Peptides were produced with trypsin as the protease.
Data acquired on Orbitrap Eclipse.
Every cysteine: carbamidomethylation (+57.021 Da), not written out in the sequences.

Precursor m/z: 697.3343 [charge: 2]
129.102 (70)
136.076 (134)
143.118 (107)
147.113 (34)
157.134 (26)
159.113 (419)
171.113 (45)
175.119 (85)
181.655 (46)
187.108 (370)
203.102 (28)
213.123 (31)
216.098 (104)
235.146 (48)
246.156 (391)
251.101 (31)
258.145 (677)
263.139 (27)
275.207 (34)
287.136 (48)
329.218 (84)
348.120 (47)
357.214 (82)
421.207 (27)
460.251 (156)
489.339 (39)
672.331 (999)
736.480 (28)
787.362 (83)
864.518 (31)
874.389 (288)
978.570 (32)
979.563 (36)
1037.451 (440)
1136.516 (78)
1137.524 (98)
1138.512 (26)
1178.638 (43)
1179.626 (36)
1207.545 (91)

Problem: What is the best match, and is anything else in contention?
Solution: SVAVYSDPDVDAR (confidence 99%)

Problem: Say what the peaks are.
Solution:
| m/z | ion |
|---|---|
| 175.119 | y1 |
| 246.156 | y2 |
| 460.251 | y4 |
| 672.331 | y6 |
| 787.362 | y7 |
| 874.389 | y8 |
| 1037.451 | y9 |
| 1136.516 | y10 |
| 187.108 | b2 |
| 258.145 | b3 |
| 357.214 | b4 |
| 159.113 | a2 |
| 329.218 | a4 |
| 143.118 | int VA-CO |
| 171.113 | int VA |
| 235.146 | int VY-CO |
| 251.101 | int YS |
| 263.139 | int VY |
| 421.207 | int AVYS |
| 136.076 | immonium Y |
| 1137.524 | y10 iso1 |

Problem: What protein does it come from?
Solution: Biotin-dependent 3-methylcrotonyl-coenzyme A carboxylase alpha1 subunit (accA1, P9WPQ3), residues 28 to 40.

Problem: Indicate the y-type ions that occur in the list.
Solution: y1, y2, y4, y6, y7, y8, y9 and y10.

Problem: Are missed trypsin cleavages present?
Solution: Zero missed sites.

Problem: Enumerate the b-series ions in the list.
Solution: b2, b3 and b4.